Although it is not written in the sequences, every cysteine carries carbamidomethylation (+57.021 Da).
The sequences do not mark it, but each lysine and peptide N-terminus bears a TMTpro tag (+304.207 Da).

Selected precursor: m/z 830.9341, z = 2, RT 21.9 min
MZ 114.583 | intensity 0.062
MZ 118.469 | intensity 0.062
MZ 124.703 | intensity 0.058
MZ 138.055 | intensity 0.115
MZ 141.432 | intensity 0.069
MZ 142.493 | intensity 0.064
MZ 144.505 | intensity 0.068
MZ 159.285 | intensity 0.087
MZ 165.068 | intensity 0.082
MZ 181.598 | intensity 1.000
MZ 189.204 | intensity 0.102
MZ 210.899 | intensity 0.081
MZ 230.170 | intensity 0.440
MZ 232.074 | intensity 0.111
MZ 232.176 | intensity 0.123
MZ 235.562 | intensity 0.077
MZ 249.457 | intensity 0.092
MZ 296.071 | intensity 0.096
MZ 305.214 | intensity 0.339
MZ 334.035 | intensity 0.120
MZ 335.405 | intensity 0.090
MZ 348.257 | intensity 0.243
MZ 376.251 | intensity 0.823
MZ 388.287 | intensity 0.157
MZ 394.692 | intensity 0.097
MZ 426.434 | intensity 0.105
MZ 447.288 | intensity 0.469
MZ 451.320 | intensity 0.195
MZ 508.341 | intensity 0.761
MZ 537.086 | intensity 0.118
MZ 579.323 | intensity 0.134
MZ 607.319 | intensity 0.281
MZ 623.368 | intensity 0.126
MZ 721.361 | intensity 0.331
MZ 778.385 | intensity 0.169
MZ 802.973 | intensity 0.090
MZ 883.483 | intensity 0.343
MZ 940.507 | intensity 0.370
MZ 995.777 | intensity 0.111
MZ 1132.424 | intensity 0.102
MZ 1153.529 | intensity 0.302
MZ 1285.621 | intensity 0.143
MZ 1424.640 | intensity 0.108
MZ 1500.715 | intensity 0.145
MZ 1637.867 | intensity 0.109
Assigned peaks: AC internal = 232.074, whole tag = 305.214, a1+ = 348.257, b1+ = 376.251, b2+ = 447.288, y1+ = 451.320, y2+ = 508.341, a3+ = 579.323, b3+ = 607.319, y3+ = 623.368, b4+ = 721.361, b5+ = 778.385, y5+ = 883.483, y6+ = 940.507, b8+ = 1153.529, y9+ = 1285.621
Peptide call: AACNGPYDGK (high)
PTMs: only the fixed ones
Formula: C59[13C]14H115N15[15N]4O22S
Calculated mass: 1659.8536 Da
Mass error: +0.0 ppm
Bonds covered: 8 of 9
Protein: Glyoxalase domain-containing protein 4 (Glod4, Q9CPV4)

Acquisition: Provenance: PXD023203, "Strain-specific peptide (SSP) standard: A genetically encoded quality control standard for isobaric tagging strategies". The sample was obtained from Mus musculus. Sample details: material: liver; mixed channels: liver from 8 mouse strains (129S1/SvImJ, A/J, C57BL/6J, CAST/EiJ, NOD/ShiLtJ, NZO/HlLtJ, PWK/PhJ, WSB/EiJ). For digestion, trypsin was used. Which instrument and fragmentation? Orbitrap Eclipse and HCD.